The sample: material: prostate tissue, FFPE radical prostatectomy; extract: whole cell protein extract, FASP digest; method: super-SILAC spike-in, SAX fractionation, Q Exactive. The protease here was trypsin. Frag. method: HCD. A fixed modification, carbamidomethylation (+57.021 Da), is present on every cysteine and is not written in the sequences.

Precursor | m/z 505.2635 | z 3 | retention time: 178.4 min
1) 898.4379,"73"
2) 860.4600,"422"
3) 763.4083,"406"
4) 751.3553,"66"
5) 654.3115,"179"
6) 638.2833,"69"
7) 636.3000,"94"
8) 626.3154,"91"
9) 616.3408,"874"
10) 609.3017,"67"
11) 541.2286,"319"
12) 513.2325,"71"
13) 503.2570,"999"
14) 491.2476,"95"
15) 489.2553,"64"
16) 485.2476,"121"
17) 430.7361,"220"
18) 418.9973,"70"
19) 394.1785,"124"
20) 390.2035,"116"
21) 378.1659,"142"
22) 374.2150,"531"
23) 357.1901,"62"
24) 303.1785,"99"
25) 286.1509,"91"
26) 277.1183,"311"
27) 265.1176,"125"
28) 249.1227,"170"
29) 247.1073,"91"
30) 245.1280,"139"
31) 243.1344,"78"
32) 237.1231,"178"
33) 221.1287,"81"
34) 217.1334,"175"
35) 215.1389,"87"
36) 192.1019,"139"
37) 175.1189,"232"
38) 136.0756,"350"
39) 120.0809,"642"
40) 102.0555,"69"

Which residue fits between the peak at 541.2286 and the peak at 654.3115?
The gap equals 113.0829 and corresponds to leucine or isoleucine (L/I), which has a residue mass of 113.0841.

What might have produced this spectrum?
YTFEIPFLEAQR
Certainty: 0.99

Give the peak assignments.
Imm-E	102.0555
Imm-F	120.0809
Imm-Y	136.0756
y1	175.1189
int. EI-CO	215.1389
int. PF-CO	217.1334
int. TF-CO	221.1287
a2	237.1231
int. EI	243.1344
int. PF	245.1280
b2-H2O	247.1073
int. TF	249.1227
b2	265.1176
int. FE	277.1183
y2-NH3	286.1509
y2	303.1785
y3-NH3	357.1901
y3	374.2150
int. TFE	378.1659
int. FEI	390.2035
b3-H2O	394.1785
y7 2+	430.7361
y4-H2O	485.2476
int. TFEI	491.2476
y4	503.2570
a4	513.2325
b4	541.2286
y5	616.3408
a5	626.3154
b5-H2O	636.3000
b5	654.3115
y6	763.4083
y7	860.4600
b7	898.4379

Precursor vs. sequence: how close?
With a calculated m/z of 505.2610, the error comes to +4.9 ppm.

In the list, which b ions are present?
b2, b4, b5 and b7.